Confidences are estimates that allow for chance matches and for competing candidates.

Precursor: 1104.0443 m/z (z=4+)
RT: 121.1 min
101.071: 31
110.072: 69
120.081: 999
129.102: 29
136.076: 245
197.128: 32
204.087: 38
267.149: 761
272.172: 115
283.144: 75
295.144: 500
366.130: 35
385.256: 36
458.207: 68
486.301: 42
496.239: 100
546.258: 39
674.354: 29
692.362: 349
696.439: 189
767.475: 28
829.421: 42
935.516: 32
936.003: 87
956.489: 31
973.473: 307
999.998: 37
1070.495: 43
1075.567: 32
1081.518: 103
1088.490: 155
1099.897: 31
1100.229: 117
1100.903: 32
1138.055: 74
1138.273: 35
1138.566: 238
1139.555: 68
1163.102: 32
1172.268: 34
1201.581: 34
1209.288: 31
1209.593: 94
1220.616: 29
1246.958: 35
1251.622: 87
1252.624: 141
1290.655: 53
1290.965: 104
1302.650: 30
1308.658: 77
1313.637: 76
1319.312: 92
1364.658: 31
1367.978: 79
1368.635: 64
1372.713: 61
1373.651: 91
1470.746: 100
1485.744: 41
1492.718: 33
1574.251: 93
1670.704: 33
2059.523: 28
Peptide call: FFYSDQNVDSRDPVQLNLLYVQARDDILN[+0.9840]GSHPVSFDK
Estimated confidence: 90%
Next best: n/a
Calculated monoisotopic mass: 4412.1349 Da; Mass error: +3.0 ppm; Backbone bonds with an ion: 15 of 37; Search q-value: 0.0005; Precursor neutral mass: 4412.148 Da
Fragment annotation: immonium F (120.08) | a2 (267.15) | b2 (295.14) | y6 (692.36) | y9 (973.47) | immonium Y (136.08) | y10 (1088.49) | y29+++ M+1 (1100.23) | y19++ (1081.52) | y4 (496.24) | y35+++ (1319.31) | y36+++ (1373.65) | y22++ (1251.62) | y20++ (1138.06) | immonium H (110.07) | b3 (458.21) | y10-H2O (1070.50) | y7 (829.42) | internal PVSFD (546.26) | y18++ (1000.00) | internal YSD (366.13) | y11 (1201.58) | b25++ (1492.72) | internal PV (197.13) | immonium Q (101.07) | y29+++ (1099.90) | y32+++ (1209.29) | y1-H2O (129.10) | y6-H2O (674.35)

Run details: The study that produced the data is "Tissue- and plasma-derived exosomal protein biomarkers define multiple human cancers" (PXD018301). Species listed for the study: Homo sapiens and Mus musculus. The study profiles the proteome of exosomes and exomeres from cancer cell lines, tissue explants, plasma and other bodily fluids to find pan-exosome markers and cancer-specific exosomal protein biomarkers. Sample details: material: exosomes from cell culture supernatant; extract: sequential ultracentrifugation, tryptic digest. Proteins were proteolysed with trypsin. Note that fragmentation was by HCD.